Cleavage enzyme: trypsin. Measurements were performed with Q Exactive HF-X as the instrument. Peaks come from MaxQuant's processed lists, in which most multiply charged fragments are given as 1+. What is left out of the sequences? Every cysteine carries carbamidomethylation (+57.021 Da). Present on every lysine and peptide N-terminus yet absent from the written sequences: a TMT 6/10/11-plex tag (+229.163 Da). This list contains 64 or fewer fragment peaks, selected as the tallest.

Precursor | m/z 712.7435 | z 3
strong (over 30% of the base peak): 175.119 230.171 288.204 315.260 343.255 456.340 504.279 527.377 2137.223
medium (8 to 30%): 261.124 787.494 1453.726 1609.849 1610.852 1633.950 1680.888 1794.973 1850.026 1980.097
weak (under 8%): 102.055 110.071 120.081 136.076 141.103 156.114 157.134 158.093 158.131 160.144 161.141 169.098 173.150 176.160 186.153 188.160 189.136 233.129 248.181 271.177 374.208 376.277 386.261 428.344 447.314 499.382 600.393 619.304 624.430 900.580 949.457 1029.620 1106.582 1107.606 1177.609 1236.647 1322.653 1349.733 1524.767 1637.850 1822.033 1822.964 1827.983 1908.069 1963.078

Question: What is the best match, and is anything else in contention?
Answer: ILAPYLEMKDSEIR (99%)

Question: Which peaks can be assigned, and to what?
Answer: 175.119 y1; 288.204 y2; 504.279 y4; 619.304 y5; 1107.606 y7; 1236.647 y8; 1349.733 y9; 1609.849 y11; 1680.888 y12; 343.255 b1; 456.340 b2; 527.377 b3; 624.430 b4; 787.494 b5; 900.580 b6; 1029.620 b7; 158.093 y1-NH3; 271.177 y2-NH3; 315.260 a1; 428.344 a2; 499.382 a3; 141.103 int AP-CO; 169.098 int AP; 233.129 int PY-CO; 261.124 int PY; 374.208 int PYL; 102.055 E immonium; 136.076 Y immonium; 230.171 intact tag; 1610.852 y11 13C

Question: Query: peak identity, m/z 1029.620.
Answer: That's b7 at m/z 1029.620, in other words the first 7 residues (ILAPYLE), charge 1+.

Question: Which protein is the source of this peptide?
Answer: THO complex subunit 1 (THOC1, Q96FV9), residues 587 to 600.

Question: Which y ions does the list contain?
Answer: y1, y2, y4, y5, y7, y8, y9, y11 and y12.